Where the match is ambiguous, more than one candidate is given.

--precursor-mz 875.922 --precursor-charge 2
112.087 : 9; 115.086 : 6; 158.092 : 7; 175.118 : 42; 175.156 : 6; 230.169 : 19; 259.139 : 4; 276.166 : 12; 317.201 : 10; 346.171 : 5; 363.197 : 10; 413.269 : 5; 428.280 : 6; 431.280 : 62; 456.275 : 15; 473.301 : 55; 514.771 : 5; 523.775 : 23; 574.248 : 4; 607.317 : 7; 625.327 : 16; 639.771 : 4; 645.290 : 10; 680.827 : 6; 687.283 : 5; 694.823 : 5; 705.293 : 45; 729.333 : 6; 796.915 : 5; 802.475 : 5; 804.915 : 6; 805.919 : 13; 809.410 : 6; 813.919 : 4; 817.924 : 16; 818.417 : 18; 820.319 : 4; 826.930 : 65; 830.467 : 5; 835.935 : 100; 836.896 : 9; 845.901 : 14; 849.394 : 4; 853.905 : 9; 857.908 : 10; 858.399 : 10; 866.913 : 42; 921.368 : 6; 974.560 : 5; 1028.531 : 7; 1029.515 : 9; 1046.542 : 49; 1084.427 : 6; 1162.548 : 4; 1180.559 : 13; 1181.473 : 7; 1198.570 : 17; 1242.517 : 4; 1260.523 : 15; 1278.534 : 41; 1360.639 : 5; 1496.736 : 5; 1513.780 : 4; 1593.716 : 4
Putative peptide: [TMT6plex]-SRPPYTDY[Phospho]VSTR, probability 0.99
Modifications: a TMT 6/10/11-plex tag on the N-terminus and phosphorylation on Y8
Molecular formula: C71[13C]4H117N19[15N]O26P
Theoretical neutral mass: 1749.8290 Da
Matched intensity: 58%
Bonds covered: 11 of 11
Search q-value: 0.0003
Protein's organism: Chlamydomonas reinhardtii
Order not fixed by the main ion series: none
Explained peaks:
175.118	y1
276.166	y2
363.197	y3
705.293	y5
820.319	y6
921.368	y7
1084.427	y8
1181.473	y9
1278.534	y10
639.771	y10^2+
317.201	b1
473.301	b2
830.467	b5
1046.542	b7
523.775	b7^2+
645.290	b8^2+
694.823	b9^2+
158.092	y1-NH3
259.139	y2-NH3
346.171	y3-NH3
687.283	y5-H2O
1260.523	y10-H2O
456.275	b2-NH3
1028.531	b7-H2O
1029.515	b7-NH3
514.771	b7-H2O^2+
729.333	b10-H2O^2+
802.475	a5
826.930	precursor-H3PO4^2+
866.913	precursor-H2O^2+
574.248	int PPYTD
112.087	imm. R-NH3
230.169	intact tag

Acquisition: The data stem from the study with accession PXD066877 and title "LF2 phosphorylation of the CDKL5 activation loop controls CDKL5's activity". Organism(s): Chlamydomonas reinhardtii. Recorded for this sample: method: TMT 6-plex, Q Exactive Plus. Proteins were cut into peptides with trypsin. How were the ions fragmented? By HCD.